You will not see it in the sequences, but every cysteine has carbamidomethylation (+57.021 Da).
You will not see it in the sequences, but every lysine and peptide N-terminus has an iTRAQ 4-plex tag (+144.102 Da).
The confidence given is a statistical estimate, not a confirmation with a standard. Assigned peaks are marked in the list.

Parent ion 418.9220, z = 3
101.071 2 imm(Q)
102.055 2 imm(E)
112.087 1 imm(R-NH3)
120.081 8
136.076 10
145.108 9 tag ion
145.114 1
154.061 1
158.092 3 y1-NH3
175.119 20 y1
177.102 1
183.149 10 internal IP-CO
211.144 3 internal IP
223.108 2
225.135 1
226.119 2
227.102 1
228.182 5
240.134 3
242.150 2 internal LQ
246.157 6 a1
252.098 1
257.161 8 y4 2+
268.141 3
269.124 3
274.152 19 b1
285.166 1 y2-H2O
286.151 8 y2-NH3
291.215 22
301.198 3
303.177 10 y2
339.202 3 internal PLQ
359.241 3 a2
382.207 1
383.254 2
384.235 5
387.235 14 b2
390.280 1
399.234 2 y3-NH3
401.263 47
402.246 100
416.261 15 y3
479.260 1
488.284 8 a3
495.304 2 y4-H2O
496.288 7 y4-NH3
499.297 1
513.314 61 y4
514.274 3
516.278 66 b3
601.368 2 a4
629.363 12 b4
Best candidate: EIEIIPLQR
Confidence: firm
Modified residues: only the fixed ones; Formula: C54[13C]3H99N14[15N]O16; Calculated mass: 1253.7465 Da; Precursor error: -1.9 ppm; Matched intensity: 57%; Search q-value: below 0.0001; Protein: Inositol monophosphatase 1 (Impa1, O55023); Neutral mass: 1253.744 Da; Residues the ladder does not order: none

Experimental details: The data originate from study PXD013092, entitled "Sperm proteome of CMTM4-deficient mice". Source species: Mus musculus. Conditions of this sample: material: sperm; itraq mix: Cmtm4 knockout and wild type. Proteolysis: trypsin. Which instrument? Q Exactive.